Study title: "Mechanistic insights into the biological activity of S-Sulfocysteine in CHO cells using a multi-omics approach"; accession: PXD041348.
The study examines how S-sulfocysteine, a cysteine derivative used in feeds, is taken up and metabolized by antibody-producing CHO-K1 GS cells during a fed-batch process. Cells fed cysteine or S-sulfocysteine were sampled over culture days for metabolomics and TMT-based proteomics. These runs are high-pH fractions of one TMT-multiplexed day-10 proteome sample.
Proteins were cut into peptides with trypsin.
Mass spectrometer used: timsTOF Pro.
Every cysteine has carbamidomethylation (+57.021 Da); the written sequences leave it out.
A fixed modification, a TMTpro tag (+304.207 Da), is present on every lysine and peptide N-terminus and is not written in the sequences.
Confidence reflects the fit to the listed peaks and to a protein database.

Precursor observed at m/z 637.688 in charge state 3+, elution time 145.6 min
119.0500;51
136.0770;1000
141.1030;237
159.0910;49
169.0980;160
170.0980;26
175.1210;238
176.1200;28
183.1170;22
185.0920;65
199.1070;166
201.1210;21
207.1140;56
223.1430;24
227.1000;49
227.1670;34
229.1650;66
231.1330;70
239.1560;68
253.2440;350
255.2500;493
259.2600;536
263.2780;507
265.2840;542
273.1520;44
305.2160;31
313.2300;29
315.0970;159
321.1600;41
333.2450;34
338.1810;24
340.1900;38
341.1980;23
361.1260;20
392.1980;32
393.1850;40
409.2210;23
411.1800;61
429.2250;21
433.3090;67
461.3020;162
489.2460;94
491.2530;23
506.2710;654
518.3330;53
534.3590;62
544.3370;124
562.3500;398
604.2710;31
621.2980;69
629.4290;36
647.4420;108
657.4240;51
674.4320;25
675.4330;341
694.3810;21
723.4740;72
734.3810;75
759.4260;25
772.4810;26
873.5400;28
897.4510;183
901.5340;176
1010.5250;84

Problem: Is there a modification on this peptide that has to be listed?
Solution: No, none.

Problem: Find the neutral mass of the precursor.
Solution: From (m/z − 1.00728) × 3 we get 1910.042 Da.

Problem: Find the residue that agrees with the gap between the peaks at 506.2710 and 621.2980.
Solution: Subtraction gives 115.0270, which matches the residue mass of aspartate (D) (115.0269).

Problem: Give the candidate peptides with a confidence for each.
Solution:
  GVTLPELYLDPAYR 0.99

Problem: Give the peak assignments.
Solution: 175.1210 = y1; 338.1810 = y2; 409.2210 = y3; 506.2710 = y4; 621.2980 = y5; 734.3810 = y6; 897.4510 = y7; 1010.5250 = y8; 461.3020 = b2; 562.3500 = b3; 675.4330 = b4; 772.4810 = b5; 901.5340 = b6; 321.1600 = y2-NH3; 489.2460 = y4-NH3; 604.2710 = y5-NH3; 544.3370 = b3-H2O; 657.4240 = b4-H2O; 433.3090 = a2; 534.3590 = a3; 647.4420 = a4; 873.5400 = a6; 141.1030 = internal PA-CO; 169.0980 = internal PA; 199.1070 = internal PE-CO; 201.1210 = internal VT; 227.1000 = internal PE; 136.0770 = Y immonium; 305.2160 = whole tag

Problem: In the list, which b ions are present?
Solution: b2, b3, b4, b5 and b6.

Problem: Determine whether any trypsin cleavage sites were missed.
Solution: No missed sites.